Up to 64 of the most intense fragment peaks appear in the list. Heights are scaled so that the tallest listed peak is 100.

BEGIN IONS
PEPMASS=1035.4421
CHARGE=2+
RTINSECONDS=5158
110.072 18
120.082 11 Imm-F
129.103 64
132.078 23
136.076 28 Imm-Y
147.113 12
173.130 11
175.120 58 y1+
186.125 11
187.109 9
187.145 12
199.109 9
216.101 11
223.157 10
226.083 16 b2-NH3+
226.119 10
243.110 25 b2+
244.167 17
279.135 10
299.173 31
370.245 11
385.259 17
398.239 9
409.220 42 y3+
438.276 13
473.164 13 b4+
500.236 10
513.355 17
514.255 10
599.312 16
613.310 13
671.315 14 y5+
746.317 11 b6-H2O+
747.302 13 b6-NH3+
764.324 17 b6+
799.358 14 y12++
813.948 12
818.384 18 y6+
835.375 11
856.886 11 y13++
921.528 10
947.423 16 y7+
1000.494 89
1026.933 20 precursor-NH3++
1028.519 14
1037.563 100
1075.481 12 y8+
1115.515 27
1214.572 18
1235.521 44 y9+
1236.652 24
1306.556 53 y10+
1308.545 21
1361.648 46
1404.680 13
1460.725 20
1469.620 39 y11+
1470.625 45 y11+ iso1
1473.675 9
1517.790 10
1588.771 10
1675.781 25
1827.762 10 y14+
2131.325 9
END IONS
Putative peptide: NQDDKYAC(+57.02)QEFFDAYR
Confidence: high, 99%
Modifications: carbamidomethylation on C8 | Mass error: +5.4 ppm | Share of listed intensity explained: 39% | Cleavages seen: 12 of 15 | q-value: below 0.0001 | Protein's organism: Candida albicans | Observed mass: 2068.870 Da | Order taken from the database: N1-Q2, F12-D13, A14-Y15

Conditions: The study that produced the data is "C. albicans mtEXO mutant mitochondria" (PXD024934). This one is from Candida albicans. Conditions of this sample: material: isolated mitochondria; extract: FASP trypsin digest. Digested with trypsin. Recorded with HCD fragmentation (instrument: LTQ Orbitrap Elite).